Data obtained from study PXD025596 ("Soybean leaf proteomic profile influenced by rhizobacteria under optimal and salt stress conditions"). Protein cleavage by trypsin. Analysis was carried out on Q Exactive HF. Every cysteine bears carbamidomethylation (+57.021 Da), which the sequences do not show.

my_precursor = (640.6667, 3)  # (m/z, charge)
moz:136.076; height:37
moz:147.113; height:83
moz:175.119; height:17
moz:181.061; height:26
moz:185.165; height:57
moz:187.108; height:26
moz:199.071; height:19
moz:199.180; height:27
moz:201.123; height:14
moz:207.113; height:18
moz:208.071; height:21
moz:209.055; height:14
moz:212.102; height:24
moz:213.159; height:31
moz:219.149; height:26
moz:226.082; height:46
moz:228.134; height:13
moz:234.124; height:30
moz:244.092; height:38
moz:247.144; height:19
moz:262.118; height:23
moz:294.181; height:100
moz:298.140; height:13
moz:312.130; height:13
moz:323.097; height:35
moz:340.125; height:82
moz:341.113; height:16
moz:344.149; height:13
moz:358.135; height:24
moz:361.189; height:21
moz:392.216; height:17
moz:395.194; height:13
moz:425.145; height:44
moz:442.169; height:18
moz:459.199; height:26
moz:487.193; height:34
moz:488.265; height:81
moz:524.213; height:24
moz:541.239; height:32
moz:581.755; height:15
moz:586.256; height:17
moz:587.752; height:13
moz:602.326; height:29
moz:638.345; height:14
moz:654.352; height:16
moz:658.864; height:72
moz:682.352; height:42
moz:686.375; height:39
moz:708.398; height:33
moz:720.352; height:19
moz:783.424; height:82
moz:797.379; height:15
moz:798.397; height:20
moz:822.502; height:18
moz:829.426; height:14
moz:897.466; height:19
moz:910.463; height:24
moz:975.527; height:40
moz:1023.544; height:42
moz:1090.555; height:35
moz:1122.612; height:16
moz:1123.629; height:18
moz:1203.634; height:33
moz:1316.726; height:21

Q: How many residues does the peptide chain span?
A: The peptide is 16 residues long.

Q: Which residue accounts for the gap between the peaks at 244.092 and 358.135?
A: The separation is 114.043, consistent with asparagine (N) at residue mass 114.043.

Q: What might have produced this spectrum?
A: ENNFVILDVRPEAEFK
How sure: 99%
Next best: none

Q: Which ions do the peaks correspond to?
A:
294.181  y2
147.113  y1
340.125  b3-18
488.265  y8^2+
658.864  y11^2+
185.165  VI-28 internal
226.082  b2-18
975.527  y8
244.092  b2
1090.555  y9
487.193  b4-18
1203.634  y10
708.398  y12^2+
213.159  VI internal
234.124  NF-28 internal
602.326  y10^2+
219.149  FV-28 internal
358.135  b3
262.118  NF internal
361.189  NFV internal
1316.726  y11
720.352  y6
247.144  FV internal
586.256  b5-18
341.113  b3-17
298.140  PEA internal

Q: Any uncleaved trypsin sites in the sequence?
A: There are none.

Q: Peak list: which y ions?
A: y1, y2, y6, y8, y9, y10, y11 and y12.

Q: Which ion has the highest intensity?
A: That peak, m/z 294.181, is y2: the last 2 residues (FK), charge 1+.

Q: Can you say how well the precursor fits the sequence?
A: Against the calculated m/z of 640.6669, the error is -0.3 ppm.